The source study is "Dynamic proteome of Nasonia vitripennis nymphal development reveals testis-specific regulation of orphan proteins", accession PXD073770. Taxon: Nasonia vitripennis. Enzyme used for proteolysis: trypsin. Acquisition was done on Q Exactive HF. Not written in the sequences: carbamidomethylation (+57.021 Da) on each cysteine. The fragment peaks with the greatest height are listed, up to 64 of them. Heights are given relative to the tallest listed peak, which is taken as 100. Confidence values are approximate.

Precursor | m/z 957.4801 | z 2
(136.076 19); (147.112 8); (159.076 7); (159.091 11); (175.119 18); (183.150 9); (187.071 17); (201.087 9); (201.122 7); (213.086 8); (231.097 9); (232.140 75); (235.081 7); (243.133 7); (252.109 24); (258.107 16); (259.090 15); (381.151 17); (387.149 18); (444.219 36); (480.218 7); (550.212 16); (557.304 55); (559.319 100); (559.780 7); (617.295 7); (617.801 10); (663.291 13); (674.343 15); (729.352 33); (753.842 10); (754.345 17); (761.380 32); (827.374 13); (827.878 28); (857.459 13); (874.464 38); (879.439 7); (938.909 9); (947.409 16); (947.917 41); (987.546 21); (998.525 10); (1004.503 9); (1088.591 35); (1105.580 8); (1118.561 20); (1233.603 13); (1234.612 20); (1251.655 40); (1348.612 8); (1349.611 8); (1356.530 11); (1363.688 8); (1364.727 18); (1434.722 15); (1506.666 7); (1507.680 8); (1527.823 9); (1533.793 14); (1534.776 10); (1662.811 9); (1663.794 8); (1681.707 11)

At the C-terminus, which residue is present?
Arginine, R.

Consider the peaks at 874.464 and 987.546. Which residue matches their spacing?
The gap is 113.082, which matches leucine or isoleucine (L/I), residue mass 113.084.

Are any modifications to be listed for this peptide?
No, none.

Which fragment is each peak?
immonium Y = 136.076 | a2 = 159.076 | y1 = 175.119 | b2 = 187.071 | b3 = 258.107 | b4 = 387.149 | b5 = 550.212 | y5 = 559.319 | b6 = 663.291 | y6 = 674.343 | y7 = 761.380 | y8 = 874.464 | y9 = 987.546 | y10 = 1088.591 | y11-NH3 = 1234.612 | y11 = 1251.655 | y12 = 1364.727

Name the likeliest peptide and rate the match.
DAAEYLYTLLSDPSLSR
Posterior probability: 99%
Alternative assignments: nothing close

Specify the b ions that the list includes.
b2, b3, b4, b5 and b6.

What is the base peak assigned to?
Peak at m/z 559.319, assigned y5: the last 5 residues (PSLSR), charge 1+.